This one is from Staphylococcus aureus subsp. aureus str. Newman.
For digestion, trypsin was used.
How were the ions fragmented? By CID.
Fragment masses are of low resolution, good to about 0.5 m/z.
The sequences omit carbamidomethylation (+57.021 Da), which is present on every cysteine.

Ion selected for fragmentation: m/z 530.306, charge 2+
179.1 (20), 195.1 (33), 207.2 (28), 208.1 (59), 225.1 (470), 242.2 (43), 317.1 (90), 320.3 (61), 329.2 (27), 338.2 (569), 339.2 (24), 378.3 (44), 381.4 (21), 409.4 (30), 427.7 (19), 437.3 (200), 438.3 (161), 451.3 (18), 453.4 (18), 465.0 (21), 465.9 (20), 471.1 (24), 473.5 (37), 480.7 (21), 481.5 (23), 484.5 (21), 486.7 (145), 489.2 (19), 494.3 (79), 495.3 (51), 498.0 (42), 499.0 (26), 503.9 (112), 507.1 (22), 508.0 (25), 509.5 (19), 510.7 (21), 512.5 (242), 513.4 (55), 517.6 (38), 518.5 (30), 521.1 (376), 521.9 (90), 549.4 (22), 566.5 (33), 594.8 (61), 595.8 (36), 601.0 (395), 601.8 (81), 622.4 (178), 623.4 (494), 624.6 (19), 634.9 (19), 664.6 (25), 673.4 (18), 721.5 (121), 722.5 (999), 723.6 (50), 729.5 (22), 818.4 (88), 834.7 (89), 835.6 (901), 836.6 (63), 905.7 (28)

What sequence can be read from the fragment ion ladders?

The precursor ion at m/z 530.306 carries charge 2+, so its neutral mass is 1058.597 Da.

y-ion ladder, read starting at the C-terminus, from H2O plus a proton (19.018):
y ion 242.2: +223.2 = an unresolved gap
y ion 438.3: +196.1 = a gap consistent with P + V
y ion 566.5: +128.2 = K/Q
y ion 623.4: +56.9 = G
y ion 722.5: +99.1 = V
y ion 835.6: +113.1 = L/I
From the last y ion up to MH+: 224.0 = a gap consistent with H + S

b-ion ladder, read starting at the N-terminus, from a single proton (1.007):
b2 225.1: +224.1 = a gap consistent with H + S
b3 338.2: +113.1 = L/I
b4 437.3: +99.1 = V
b5 494.3: +57.0 = G
b6 622.4: +128.1 = K/Q
b8 818.4: +196.0 = a gap consistent with P + V
b9 905.7: +87.3 = S
Last b ion to MH+ minus water: 135.9 = an unresolved gap

The steps fix [224.1]LVG(K/Q)[196.0]S[135.9], where a mass stands for residues that they leave open. L is written for L/I.

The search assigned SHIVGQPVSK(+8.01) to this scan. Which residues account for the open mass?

SH weighs 224.091, for the gap of 224.1.
PV weighs 196.121, for the gap of 196.0.
K(+8.01) weighs 136.109, for the gap of 135.9.
Whole peptide: calculated 1058.596 Da, measured 1058.597.

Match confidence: very high, 99%
Ions assigned: 242.2 -> y2; 438.3 -> y4; 566.5 -> y5; 623.4 -> y6; 722.5 -> y7; 835.6 -> y8; 486.7 -> y9(2+); 225.1 -> b2; 338.2 -> b3; 437.3 -> b4; 494.3 -> b5; 622.4 -> b6; 818.4 -> b8; 905.7 -> b9; 549.4 -> y5-NH3; 207.2 -> b2-H2O; 320.3 -> b3-H2O; 521.1 -> precursor-H2O(2+); 624.6 -> y6 iso1; 723.6 -> y7 iso1; 836.6 -> y8 iso1